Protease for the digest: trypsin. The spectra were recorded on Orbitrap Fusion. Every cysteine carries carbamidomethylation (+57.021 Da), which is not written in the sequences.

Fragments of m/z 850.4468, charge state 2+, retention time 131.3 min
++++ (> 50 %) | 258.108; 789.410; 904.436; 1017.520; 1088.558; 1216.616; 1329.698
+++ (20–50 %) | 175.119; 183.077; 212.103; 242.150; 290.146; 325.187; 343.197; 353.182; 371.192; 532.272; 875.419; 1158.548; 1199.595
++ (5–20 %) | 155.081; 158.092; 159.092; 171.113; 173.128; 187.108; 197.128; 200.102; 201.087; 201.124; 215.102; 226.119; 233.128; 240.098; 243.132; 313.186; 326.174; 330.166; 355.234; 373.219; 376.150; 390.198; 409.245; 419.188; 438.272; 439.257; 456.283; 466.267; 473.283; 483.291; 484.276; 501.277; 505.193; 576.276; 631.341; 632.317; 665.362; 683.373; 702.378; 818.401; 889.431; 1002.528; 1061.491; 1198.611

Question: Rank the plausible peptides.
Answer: EAGLLQAIDSAVLEDR (very strong)

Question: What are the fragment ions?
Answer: y1-NH3 = 158.09 | GL internal = 171.11 | y1 = 175.12 | b2-H2O = 183.08 | QA internal = 200.10 | b2 = 201.09 | b3-H2O = 240.10 | LQ internal = 242.15 | LE internal = 243.13 | b3 = 258.11 | y2 = 290.15 | LQA internal = 313.19 | a4 = 343.20 | b4-H2O = 353.18 | LLQ internal = 355.23 | b4 = 371.19 | y3 = 419.19 | a5 = 456.28 | b5-H2O = 466.27 | b5 = 484.28 | y4 = 532.27 | y5 = 631.34 | b7 = 683.37 | y6 = 702.38 | y7 = 789.41 | y8 = 904.44 | y9 = 1017.52 | y10 = 1088.56 | y11-H2O = 1198.61 | y11-NH3 = 1199.60 | y11 = 1216.62 | y12 = 1329.70

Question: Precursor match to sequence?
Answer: m/z (calc) = 850.4467; error = +0.1 ppm.